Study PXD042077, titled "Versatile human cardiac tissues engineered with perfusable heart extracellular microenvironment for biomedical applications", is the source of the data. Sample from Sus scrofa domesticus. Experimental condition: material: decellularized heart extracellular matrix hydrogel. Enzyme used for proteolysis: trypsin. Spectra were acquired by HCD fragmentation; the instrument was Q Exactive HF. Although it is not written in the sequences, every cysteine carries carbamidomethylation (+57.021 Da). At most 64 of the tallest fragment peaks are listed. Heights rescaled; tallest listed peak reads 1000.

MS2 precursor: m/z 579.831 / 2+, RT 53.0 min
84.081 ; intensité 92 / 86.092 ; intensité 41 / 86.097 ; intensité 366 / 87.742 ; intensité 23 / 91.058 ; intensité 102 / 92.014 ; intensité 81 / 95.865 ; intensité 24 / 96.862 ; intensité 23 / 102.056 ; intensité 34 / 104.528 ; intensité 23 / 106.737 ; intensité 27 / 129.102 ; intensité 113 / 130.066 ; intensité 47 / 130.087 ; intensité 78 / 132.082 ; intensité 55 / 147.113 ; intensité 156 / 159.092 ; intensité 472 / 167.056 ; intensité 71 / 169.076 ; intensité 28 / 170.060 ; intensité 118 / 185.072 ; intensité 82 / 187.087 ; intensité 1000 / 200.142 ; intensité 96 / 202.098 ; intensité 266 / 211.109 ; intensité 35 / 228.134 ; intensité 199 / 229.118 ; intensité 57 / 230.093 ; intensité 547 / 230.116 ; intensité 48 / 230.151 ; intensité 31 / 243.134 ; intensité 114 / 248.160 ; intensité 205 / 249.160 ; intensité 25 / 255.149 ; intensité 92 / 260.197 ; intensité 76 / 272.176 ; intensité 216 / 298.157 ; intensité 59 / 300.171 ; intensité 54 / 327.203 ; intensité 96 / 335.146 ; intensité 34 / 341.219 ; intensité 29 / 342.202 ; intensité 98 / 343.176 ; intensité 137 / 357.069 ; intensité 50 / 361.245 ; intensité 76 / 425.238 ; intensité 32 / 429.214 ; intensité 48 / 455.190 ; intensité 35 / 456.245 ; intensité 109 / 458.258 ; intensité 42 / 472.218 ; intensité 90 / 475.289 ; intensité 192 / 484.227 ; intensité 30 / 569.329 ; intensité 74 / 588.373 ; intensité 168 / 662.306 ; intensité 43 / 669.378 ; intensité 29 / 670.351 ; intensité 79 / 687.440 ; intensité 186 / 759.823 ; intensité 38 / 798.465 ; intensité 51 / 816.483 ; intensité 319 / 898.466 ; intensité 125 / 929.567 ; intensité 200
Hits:
- [Carbamyl]-WLEVINITK [strong, 90%]
PTMs: carbamylation on the N-terminus; Molecular formula: C54H87N13O15; Calculated monoisotopic mass: 1157.6445 Da; Share of listed intensity explained: 60%; Cleavages seen: 8 of 8; Neutral mass: 1157.647 Da; Residues whose order the peaks leave open: none
Fragment matches: 230.093 b1 | 159.092 imm. W | 86.097 imm. L/I | 816.483 y7 | 202.098 a1 | 248.160 y2 | 929.567 y8 | 228.134 internal IN | 475.289 y4 | 687.440 y6 | 588.373 y5 | 147.113 y1 | 343.176 b2 | 243.134 internal LE | 129.102 y1-H2O | 456.245 internal EVIN | 342.202 internal LEV | 327.203 internal VIN | 84.081 imm. K-NH3 | 472.218 b3 | 130.087 y1-NH3 | 361.245 y3 | 229.118 internal EV | 798.465 y7-H2O | 458.258 y4-NH3 | 211.109 internal EV-H2O | 102.056 imm. E | 230.151 y2-H2O | 341.219 internal INI